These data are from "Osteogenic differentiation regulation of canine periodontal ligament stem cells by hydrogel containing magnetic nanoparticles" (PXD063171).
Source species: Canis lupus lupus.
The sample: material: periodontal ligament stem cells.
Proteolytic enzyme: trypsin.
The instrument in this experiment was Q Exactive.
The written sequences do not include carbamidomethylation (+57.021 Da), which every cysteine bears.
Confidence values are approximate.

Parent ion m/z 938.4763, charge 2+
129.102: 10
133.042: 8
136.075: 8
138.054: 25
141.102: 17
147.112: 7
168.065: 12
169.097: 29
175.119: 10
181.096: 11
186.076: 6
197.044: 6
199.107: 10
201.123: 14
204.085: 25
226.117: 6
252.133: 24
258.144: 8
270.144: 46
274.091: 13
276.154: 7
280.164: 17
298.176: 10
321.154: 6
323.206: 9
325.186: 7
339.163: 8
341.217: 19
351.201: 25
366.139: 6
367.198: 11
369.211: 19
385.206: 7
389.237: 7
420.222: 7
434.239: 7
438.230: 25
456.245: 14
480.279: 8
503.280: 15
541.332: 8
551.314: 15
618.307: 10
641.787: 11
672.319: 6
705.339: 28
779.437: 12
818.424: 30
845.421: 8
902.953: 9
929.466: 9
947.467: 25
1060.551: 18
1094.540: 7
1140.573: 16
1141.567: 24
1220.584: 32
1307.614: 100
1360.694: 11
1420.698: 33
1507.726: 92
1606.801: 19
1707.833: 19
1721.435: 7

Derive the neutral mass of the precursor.
1874.938 Da [(m/z − 1.00728) × 2].

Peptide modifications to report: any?
No.

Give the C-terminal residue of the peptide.
It is lysine (K).

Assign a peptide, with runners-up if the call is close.
  APTVSISCLELSDNLEK [99%]

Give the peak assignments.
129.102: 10 y1-H2O
133.042: 8 imm(C(cam))
136.075: 8 none
138.054: 25 none
141.102: 17 a2
147.112: 7 y1
168.065: 12 none
169.097: 29 b2
175.119: 10 none
181.096: 11 int(PT-H2O)
186.076: 6 none
197.044: 6 none
199.107: 10 int(PT)
201.123: 14 int(TV)
204.085: 25 none
226.117: 6 none
252.133: 24 b3-H2O
258.144: 8 y2-H2O
270.144: 46 b3
274.091: 13 none
276.154: 7 y2
280.164: 17 int(PTV-H2O)
298.176: 10 int(PTV)
321.154: 6 none
323.206: 9 none
325.186: 7 none
339.163: 8 none
341.217: 19 a4
351.201: 25 b4-H2O
366.139: 6 none
367.198: 11 none
369.211: 19 b4
385.206: 7 int(PTVS)
389.237: 7 y3
420.222: 7 none
434.239: 7 none
438.230: 25 b5-H2O
456.245: 14 b5
480.279: 8 none
503.280: 15 y4
541.332: 8 none
551.314: 15 b6-H2O
618.307: 10 y5
641.787: 11 none
672.319: 6 none
705.339: 28 y6
779.437: 12 none
818.424: 30 y7
845.421: 8 y15-H2O^2+
902.953: 9 y16^2+
929.466: 9 b9
947.467: 25 y8
1060.551: 18 y9
1094.540: 7 none
1140.573: 16 none
1141.567: 24 none
1220.584: 32 y10
1307.614: 100 y11
1360.694: 11 none
1420.698: 33 y12
1507.726: 92 y13
1606.801: 19 y14
1707.833: 19 y15
1721.435: 7 none

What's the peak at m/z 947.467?
That's y8 at m/z 947.467, in other words the last 8 residues (ELSDNLEK), charge 1+.